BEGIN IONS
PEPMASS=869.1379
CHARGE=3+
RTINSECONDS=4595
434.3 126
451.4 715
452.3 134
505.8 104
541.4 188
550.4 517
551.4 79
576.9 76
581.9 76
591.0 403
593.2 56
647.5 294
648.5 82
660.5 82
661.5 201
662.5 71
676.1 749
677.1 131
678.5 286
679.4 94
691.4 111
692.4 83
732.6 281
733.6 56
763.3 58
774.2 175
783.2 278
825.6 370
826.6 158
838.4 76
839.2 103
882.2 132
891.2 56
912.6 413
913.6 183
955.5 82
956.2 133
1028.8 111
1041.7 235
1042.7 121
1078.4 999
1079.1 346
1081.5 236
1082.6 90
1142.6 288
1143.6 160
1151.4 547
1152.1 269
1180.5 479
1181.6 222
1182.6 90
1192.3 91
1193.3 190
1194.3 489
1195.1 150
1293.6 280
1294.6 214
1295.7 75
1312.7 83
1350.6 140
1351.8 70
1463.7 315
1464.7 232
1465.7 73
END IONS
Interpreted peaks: y1 (451.4), y3 (678.5), y4 (825.6), y5 (912.6), y6 (1041.7), y7 (1142.6), y9 (1312.7), y11^2 (763.3), b1 (434.3), b4 (691.4), b8 (1081.5), b9 (1180.5), b9^2 (591.0), b10 (1293.6), b10^2 (647.5), b11 (1350.6), b11^2 (676.1), b12 (1463.7), b12^2 (732.6), b13^2 (783.2), b15^2 (891.2), b17^2 (1028.8), b18^2 (1078.4), y3-H2O (660.5), y3-NH3 (661.5), b9-H2O^2 (581.9), b13-H2O^2 (774.2), b14-H2O^2 (838.4), y2 or a3 (550.4), y1 isotope (452.3), y3-NH3 isotope (662.5), y3 isotope (679.4), y4 isotope (826.6), y5 isotope (913.6), y6 isotope (1042.7), b8 isotope (1082.6), y7 isotope (1143.6), b9 isotope (1181.6), b10 isotope (1294.6), b11 isotope (1351.8), b12 isotope (1464.7)
First choice: (itraq8)-EGSIGDM(ox)AVLGITESFQVK(itraq8) (99%)
PTMs: an iTRAQ 8-plex tag on the N-terminus, oxidation on M7 and an iTRAQ 8-plex tag on K19
Elemental formula: C100[13C]14H189N27[15N]2O37S
Calculated mass: 2604.3930 Da
Error: -0.4 ppm
Matched intensity: 74%
Source protein: T-complex protein 1 subunit beta (Cct2, Q5XIM9)

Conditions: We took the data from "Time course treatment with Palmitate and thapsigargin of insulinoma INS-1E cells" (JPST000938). Sample: Rattus rattus. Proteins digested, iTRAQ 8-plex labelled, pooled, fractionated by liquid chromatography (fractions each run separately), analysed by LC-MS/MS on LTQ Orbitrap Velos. The protease used was trypsin. The mass spectrometer used was LTQ Orbitrap Velos, with CID as the fragmentation method. Expect fragment mass errors of up to 0.5 m/z.